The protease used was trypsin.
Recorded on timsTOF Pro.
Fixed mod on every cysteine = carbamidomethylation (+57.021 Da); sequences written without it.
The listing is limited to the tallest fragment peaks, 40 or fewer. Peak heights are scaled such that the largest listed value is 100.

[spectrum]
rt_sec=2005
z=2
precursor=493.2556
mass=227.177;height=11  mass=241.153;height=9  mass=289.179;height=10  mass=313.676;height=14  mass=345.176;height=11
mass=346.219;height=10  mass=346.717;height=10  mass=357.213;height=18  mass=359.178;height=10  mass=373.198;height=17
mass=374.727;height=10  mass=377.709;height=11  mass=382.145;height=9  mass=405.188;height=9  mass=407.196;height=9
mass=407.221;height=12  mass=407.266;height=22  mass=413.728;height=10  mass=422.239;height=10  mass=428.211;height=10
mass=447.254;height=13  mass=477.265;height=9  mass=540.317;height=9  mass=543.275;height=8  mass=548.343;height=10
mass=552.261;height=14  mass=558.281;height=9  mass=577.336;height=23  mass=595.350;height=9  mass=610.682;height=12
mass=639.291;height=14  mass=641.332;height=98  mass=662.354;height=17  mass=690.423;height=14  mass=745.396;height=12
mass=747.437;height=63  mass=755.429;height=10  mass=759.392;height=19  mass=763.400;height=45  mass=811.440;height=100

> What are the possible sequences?
1) SSGLM(ox)SFLK, 99%

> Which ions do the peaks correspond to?
b(4) at 345.176 | y(6)++ at 377.709 | int. M(ox)SF at 382.145 | y(3) at 407.266 | b(5)-CH4SO at 428.211 | y(4)-NH3 at 477.265 | y(5)-CH4SO at 577.336 | y(5) at 641.332 | y(6)-CH4SO at 690.423 | y(7)-CH4SO at 747.437 | y(7) at 811.440